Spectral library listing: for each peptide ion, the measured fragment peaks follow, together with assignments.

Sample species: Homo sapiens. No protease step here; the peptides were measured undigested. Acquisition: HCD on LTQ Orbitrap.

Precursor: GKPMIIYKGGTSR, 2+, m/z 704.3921
110.071 (12)
112.086 (4) <imm(R-NH3)>
129.102 (72)
136.075 (7) <imm(Y)>
139.086 (3)
151.260 (3)
153.102 (11)
156.076 (5)
169.096 (5) <b2-NH3>
175.118 (7) <y1>
186.123 (17) <b2>
201.105 (21) <PM-CO internal>
229.100 (57) <PM internal>
264.872 (4)
283.176 (4) <b3>
292.164 (4) <YK internal>
308.807 (8)
318.791 (15)
325.197 (7)
328.812 (4)
332.807 (4)
336.801 (14)
342.183 (51) <PMI internal>
404.789 (10)
420.220 (4) <y4>
427.272 (6)
455.266 (10) <PMII internal>
477.240 (39) <y5>
497.786 (15) <y9++>
499.305 (4)
510.273 (5) <b5-NH3>
523.664 (4)
531.682 (7)
532.678 (7)
533.674 (3)
534.669 (6)
549.162 (4)
549.678 (5)
551.666 (4)
551.714 (3)
552.664 (8)
552.714 (11)
559.162 (5)
559.674 (3)
560.665 (3)
562.655 (4)
563.309 (9) <y10++>
563.643 (4)
570.151 (3)
578.161 (4)
579.639 (7)
580.151 (5)
580.638 (7)
581.638 (9)
584.629 (4)
589.636 (6)
591.639 (5)
599.624 (5)
599.670 (7)
600.133 (6)
600.613 (4)
600.664 (4)
605.335 (30) <y6>
606.603 (4)
607.666 (18)
608.660 (7)
609.658 (15)
610.651 (22)
611.832 (100) <y11++>
614.121 (5)
618.331 (6) <PMIIY internal>
625.675 (10)
626.610 (3)
627.659 (17)
645.675 (5)
646.678 (9)
675.649 (6)
681.378 (4)
683.205 (4)
683.541 (7)
686.209 (5)
686.374 (5)
686.545 (5)
686.642 (3)
688.712 (4)
689.210 (5)
689.379 (7)
693.656 (5)
694.047 (3)
721.681 (5)
722.668 (5)
768.397 (83) <y7>
803.449 (4) <b7>
807.474 (4)
864.455 (4) <y8-NH3>
881.481 (77) <y8>
977.547 (3) <y9-NH3>
994.564 (45) <y9>
1125.603 (22) <y10>
1222.657 (48) <y11>
Assignment confidence: very strong

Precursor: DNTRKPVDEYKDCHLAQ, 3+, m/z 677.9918
110.071 (25) <imm(H)>
112.086 (6) <imm(R-NH3)>
115.086 (6)
120.080 (6)
129.102 (100)
130.049 (17) <y1-NH3>
130.086 (20)
136.075 (14) <imm(Y)>
138.054 (5)
147.076 (40) <y1>
147.112 (16)
157.108 (6)
159.076 (5)
169.133 (5)
173.128 (6)
178.232 (6)
199.003 (5)
201.086 (9) <y2-NH3>
218.113 (27) <y2>
230.076 (7) <b2>
251.149 (7)
264.872 (5)
268.176 (9)
285.202 (8)
308.807 (5)
316.795 (5)
318.791 (24)
334.806 (7)
335.805 (9)
336.801 (18)
356.101 (7) <DCH internal>
392.226 (7)
401.176 (9)
406.223 (6) <b7++>
463.737 (9) <b8++>
487.224 (9) <b4>
556.657 (7)
558.595 (15)
567.923 (14)
568.259 (18)
581.280 (7)
581.950 (5)
585.977 (5)
590.948 (8)
596.286 (24)
597.281 (9)
605.616 (18)
615.318 (14) <b5>
618.342 (5)
618.842 (7)
619.965 (6)
628.346 (5)
629.298 (8)
629.969 (10)
642.612 (6)
648.365 (5)
650.646 (7)
652.242 (5)
652.617 (6)
653.241 (5)
653.368 (5)
660.336 (6)
664.378 (5)
670.624 (5)
671.757 (6)
672.245 (5)
707.567 (5)
717.401 (5)
724.404 (5)
724.682 (6)
726.400 (5)
729.260 (5)
729.404 (5)
729.837 (6)
738.983 (5)
745.417 (10)
751.274 (5)
751.419 (5)
751.560 (6)
781.111 (5)
783.446 (6) <a7>
796.456 (6)
811.437 (10) <b7>
814.388 (7) <y7>
820.473 (5)
826.623 (5)
831.377 (5)
837.381 (12)
837.884 (19)
851.384 (23) <b14++>
855.296 (5)
858.481 (5)
893.928 (6)
894.430 (7)
907.925 (6) <b15++>
908.424 (14)
926.468 (21) <b8>
943.941 (8)
1055.510 (6) <b9>
1056.512 (6) <b9 isotope>
Assignment confidence: very strong